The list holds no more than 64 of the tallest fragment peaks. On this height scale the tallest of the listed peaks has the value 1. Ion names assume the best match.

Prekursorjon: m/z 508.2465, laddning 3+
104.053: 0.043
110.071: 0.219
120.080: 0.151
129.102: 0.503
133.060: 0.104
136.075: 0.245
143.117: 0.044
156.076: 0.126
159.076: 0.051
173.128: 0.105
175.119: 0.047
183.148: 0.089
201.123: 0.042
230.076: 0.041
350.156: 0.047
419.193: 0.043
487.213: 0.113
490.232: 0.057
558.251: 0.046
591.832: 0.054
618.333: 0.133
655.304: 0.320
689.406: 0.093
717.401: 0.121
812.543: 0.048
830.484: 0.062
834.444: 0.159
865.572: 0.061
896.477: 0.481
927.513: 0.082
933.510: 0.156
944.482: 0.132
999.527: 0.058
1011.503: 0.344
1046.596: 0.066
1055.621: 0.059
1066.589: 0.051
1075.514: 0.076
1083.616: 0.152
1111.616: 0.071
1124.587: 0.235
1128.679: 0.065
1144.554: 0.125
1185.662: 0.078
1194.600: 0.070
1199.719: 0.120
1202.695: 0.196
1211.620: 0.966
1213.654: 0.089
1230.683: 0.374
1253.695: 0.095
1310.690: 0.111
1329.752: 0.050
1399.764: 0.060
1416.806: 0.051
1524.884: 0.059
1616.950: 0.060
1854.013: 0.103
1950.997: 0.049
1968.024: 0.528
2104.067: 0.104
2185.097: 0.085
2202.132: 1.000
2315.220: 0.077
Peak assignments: 104.053 is M immonium, 133.060 is y2, 230.076 is y3-18, 944.482 is b9, 1075.514 is b10, 1144.554 is b11-18
Peptide call: KIMKGEADAMSLDGG - weak
Observed mass: 1521.718 Da

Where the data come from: The sample was prepared from Bos taurus. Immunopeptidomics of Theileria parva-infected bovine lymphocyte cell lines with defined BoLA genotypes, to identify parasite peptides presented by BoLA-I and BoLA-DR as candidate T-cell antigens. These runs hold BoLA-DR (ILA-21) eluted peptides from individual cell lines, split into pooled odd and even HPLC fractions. Which protease was used? None; the peptides were measured undigested.